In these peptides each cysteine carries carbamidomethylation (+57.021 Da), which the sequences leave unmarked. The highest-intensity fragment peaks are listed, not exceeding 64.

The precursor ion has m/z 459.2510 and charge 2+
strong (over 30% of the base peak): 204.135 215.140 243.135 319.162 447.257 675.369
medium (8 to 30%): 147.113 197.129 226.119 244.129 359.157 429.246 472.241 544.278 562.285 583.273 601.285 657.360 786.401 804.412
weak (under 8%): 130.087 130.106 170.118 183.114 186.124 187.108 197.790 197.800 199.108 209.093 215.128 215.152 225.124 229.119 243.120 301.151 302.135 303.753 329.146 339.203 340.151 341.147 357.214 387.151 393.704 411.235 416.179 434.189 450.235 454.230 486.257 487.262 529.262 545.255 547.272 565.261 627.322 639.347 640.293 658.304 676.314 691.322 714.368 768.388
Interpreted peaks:
147.113 y(1)
675.369 y(6)
804.412 y(7)
243.135 b(2)
486.257 b(4)
601.285 b(5)
658.304 b(6)
130.087 y(1)-NH3
657.360 y(6)-H2O
786.401 y(7)-H2O
393.704 y(7)-H2O²⁺
225.124 b(2)-H2O
340.151 b(3)-H2O
583.273 b(5)-H2O
640.293 b(6)-H2O
215.140 a(2)
244.129 int(DK)
301.151 int(KDG)
359.157 int(DKD)
416.179 int(DKDG)
Proposed peptide: LEDKDGLK [almost certain, 98%]
Modifications: none; Formula: C39H68N10O15; Monoisotopic mass: 916.4866 Da; Explained intensity: 53%; Backbone bonds with an ion: 6 of 7; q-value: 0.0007; Measured neutral mass: 916.487 Da; Order not fixed by the main ion series: D3-K4

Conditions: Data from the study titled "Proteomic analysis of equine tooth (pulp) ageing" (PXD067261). The sample under study is from Equus caballus. nanoLC C18 90-min gradient, Q Exactive HF data-dependent top-16 HCD, label-free quantification. Sample details: material: dental pulp of cheek tooth; extract: guanidine hydrochloride extract. Digestion was done with trypsin. Spectrometer: Q Exactive HF.